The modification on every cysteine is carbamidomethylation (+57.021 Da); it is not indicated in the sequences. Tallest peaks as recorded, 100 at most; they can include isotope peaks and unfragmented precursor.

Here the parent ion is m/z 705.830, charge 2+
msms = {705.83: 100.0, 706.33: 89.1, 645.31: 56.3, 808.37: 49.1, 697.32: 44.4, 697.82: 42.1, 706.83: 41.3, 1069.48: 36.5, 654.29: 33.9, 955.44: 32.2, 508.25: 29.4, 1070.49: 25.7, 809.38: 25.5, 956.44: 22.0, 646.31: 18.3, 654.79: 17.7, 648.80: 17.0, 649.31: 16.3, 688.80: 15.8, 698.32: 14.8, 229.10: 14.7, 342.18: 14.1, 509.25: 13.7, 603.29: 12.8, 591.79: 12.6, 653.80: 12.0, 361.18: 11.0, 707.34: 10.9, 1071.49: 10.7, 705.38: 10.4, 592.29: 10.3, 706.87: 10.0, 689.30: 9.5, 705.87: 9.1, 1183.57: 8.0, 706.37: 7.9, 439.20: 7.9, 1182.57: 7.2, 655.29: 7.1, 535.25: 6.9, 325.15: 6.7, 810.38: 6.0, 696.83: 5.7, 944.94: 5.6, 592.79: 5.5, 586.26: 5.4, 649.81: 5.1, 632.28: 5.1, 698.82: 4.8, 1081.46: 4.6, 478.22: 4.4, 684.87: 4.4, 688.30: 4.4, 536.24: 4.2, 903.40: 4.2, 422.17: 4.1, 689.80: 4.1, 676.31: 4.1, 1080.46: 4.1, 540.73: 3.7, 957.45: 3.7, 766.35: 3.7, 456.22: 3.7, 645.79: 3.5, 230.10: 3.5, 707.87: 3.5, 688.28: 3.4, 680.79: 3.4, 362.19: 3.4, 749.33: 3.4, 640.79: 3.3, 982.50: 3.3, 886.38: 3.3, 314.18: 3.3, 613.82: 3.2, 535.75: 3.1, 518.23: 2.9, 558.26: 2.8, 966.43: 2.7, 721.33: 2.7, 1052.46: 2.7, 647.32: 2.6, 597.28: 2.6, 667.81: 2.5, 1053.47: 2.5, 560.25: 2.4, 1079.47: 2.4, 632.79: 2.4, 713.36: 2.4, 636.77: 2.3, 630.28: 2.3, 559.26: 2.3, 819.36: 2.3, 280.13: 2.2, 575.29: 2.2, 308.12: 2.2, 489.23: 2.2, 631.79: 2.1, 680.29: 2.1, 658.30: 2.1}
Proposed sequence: NNLNFYHFGER (confident)
Mods: none; Molecular formula: C64H87N19O18; Theoretical neutral mass: 1409.6476 Da; Bond coverage: 8 of 10; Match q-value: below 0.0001; Residues the ladder does not order: G9-R11
Annotation:
361.18: y3
508.25: y4
645.31: y5
808.37: y6
955.44: y7
478.22: y7++
1069.48: y8
535.25: y8++
1182.57: y9
591.79: y9++
648.80: y10++
229.10: b2
342.18: b3
456.22: b4
603.29: b5
766.35: b6
903.40: b7
1052.46: y8-NH3
325.15: b3-NH3
439.20: b4-NH3
586.26: b5-NH3
749.33: b6-NH3
886.38: b7-NH3
314.18: a3
696.83: precursor-H2O++
697.32: precursor-NH3++
705.83: precursor++
230.10: b2 M+1
509.25: y4 M+1
535.75: y8++ M+1
592.29: y9++ M+1
592.79: y9++ M+2
646.31: y5 M+1
647.32: y5 M+2
649.31: y10++ M+1
649.81: y10++ M+2
697.82: precursor-NH3++ M+1
698.32: precursor-NH3++ M+2
698.82: precursor-NH3++ M+3
706.33: precursor++ M+1
706.83: precursor++ M+2
809.38: y6 M+1
810.38: y6 M+2
956.44: y7 M+1
957.45: y7 M+2
1053.47: y8-NH3 M+1
1070.49: y8 M+1
1071.49: y8 M+2
1183.57: y9 M+1

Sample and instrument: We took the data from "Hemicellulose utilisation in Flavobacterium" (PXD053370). Sample: Flavobacterium sp. F52. The digestion used trypsin. The experiment used Orbitrap Fusion as its mass spectrometer.